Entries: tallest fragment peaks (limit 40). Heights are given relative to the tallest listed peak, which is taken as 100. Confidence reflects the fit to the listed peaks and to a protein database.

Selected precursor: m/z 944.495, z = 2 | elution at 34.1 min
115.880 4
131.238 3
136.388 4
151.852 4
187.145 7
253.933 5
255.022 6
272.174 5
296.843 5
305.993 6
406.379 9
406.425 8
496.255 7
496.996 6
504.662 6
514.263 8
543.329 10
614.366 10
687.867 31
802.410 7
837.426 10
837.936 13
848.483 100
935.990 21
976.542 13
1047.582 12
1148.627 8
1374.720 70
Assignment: TLAGGNPETAQPHAGTLPR
Estimated probability: 99%
Cleavages seen: 9 of 18
Protein match: Rho GTPase-activating protein 17 (ARHGAP17, Q68EM7)
Location: 778-796
Protein's organism: Homo sapiens
Measured neutral mass: 1886.975 Da
Identified fragments:
* 187.145 = a2
* 272.174 = y2
* 496.255 = b6-18
* 514.263 = b6
* 543.329 = y5
* 614.366 = y6
* 687.867 = y13^2
* 837.426 = y17^2
* 848.483 = y8
* 935.990 = precursor-17^2
* 976.542 = y9
* 1047.582 = y10
* 1148.627 = y11
* 1374.720 = y13

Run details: Species: Homo sapiens. Fragmentation used: HCD.